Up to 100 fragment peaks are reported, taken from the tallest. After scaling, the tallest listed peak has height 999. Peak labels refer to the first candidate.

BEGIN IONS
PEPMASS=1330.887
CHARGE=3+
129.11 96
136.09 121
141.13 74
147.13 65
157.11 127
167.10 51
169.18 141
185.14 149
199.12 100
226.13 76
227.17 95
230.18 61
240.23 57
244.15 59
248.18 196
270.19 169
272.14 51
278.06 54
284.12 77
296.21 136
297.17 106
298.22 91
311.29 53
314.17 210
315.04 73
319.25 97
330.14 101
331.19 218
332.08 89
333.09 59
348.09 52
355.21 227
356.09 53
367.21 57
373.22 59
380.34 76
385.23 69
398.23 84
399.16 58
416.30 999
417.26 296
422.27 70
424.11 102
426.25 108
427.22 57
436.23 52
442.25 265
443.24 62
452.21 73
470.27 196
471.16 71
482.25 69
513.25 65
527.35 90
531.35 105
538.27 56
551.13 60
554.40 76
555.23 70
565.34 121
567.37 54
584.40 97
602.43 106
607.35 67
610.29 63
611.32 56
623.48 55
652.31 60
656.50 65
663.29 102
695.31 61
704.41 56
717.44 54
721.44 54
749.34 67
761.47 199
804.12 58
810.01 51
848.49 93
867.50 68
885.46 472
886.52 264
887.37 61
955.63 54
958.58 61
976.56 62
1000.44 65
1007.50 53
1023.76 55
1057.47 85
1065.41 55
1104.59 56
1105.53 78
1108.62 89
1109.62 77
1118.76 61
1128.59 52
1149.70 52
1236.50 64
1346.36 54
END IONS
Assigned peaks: no assignments
Candidates, best first: no confident match
Measured neutral mass: 3989.639 Da

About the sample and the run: Sample: Mus musculus. For these measurements the instrument was Orbitrap Fusion Lumos. Fragments were measured at unit resolution, so match them within 0.5 m/z.